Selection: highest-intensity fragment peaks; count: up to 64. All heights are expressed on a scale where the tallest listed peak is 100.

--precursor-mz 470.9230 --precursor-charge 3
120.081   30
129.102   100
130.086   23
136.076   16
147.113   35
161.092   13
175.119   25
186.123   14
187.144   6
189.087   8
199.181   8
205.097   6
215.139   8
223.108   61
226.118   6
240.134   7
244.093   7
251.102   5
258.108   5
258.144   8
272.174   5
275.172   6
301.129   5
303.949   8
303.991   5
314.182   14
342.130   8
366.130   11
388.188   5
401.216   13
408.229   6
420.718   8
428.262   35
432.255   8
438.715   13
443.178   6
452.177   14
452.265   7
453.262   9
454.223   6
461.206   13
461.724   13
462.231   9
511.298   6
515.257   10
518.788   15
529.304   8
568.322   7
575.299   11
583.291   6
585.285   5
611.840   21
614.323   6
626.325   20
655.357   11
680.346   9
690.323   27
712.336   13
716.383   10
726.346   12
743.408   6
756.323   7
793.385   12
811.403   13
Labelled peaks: 147.113 (y1 +K); 743.408 (y7); 518.788 (y9^2 +HR); 568.322 (y10^2 +V); 611.840 (y11^2 +S); 408.229 (y11^3); 655.357 (y12^2 +S); 189.087 (b2 +TS); 583.291 (b11^2); 129.102 (y1-H2O); 130.086 (y1-NH3); 258.108 (b3-H2O); 161.092 (a2)
Peptide call: TSSVHRPPAMTVK [near certain, 99%]
Modified residues: none; Molecular formula: C60H103N19O18S; Calculated monoisotopic mass: 1409.7449 Da; Mass error: +1.6 ppm; Explained intensity: 30%; Cleavages seen: 7 of 12; Organism: Homo sapiens; Observed mass: 1409.747 Da; Order not shown by the fragments: H5-R6, P7-T11

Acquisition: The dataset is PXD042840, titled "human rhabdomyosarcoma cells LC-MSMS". The sample under study is from Homo sapiens. Sample conditions: strain: RD cell line; EV-A71 strain H; material: cells; medium: DMEM with 2% FBS; treatment: EV-A71 infection + Pien Tze Huang; dose: 20 µg/mL Pien Tze Huang; MOI 0.01; time: 24 h. Digestion enzyme: trypsin. The fragmentation method was HCD, and the measurements were made on Q Exactive HF.